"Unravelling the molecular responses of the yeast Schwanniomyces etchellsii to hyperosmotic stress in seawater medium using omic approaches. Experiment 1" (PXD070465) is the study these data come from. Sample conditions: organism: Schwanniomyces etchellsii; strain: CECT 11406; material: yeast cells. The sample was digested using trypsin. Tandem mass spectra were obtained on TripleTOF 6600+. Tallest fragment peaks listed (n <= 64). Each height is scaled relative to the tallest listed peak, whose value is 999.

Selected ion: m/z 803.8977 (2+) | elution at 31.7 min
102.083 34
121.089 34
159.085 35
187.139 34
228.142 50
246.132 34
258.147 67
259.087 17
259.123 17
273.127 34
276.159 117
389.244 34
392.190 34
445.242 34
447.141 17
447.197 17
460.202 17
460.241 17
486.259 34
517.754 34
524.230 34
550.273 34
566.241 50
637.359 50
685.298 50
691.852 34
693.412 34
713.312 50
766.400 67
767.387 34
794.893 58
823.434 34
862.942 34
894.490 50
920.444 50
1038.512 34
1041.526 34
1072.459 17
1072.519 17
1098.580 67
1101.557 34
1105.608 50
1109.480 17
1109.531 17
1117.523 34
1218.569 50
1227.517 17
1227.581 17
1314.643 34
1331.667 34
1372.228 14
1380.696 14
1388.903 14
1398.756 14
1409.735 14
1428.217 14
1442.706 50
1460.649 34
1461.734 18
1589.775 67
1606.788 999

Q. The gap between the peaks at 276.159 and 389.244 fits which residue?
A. Here the gap is 113.085, a match for leucine or isoleucine (L/I) with its residue mass of 113.084.

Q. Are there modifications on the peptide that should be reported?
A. Yes. Mods: cyclisation to pyroglutamate on the N-terminus.

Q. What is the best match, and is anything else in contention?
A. [-17.0265]-QPWNGFKEFTIEK - secure

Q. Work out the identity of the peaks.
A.
  258.147 y2-H2O
  276.159 y2
  389.244 y3
  566.241 b5
  637.359 y5
  713.312 b6
  766.400 y6
  794.893 precursor-H2O(2+)
  894.490 y7
  1098.580 y9
  1117.523 b9
  1218.569 b10
  1314.643 b11-NH3
  1331.667 b11
  1380.696 y11-H2O
  1442.706 b12-H2O

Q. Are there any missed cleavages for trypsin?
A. 1, after K7.

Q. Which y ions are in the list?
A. y2, y3, y5, y6, y7 and y9.